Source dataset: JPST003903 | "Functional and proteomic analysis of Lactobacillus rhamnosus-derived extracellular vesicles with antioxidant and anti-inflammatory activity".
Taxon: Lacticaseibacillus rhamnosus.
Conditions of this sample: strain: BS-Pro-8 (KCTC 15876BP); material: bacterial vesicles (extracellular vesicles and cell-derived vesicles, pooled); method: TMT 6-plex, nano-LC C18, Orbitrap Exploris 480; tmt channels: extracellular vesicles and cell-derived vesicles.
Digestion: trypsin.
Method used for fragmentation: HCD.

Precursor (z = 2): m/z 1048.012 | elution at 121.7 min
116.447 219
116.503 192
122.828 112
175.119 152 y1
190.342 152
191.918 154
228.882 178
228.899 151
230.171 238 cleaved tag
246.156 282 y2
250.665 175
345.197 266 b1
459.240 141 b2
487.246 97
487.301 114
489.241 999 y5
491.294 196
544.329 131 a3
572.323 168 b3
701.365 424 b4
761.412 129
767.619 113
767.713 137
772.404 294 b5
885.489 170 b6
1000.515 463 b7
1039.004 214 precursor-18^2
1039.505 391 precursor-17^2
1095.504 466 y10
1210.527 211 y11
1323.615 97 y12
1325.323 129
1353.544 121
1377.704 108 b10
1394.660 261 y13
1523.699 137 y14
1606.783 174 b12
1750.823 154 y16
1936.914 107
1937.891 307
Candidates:
  [TMT6plex]-DNLEAIDTYLNDGGEAR [99%]
Modifications: a TMT 6/10/11-plex tag on the N-terminus
Chemical formula: C85[13C]4H140N23[15N]O34
Matched intensity: 68%
Bonds covered: 11 of 16
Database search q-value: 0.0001
Precursor neutral mass: 2094.009 Da
Order taken from the database: T8-L10, N11-D12, G13-E15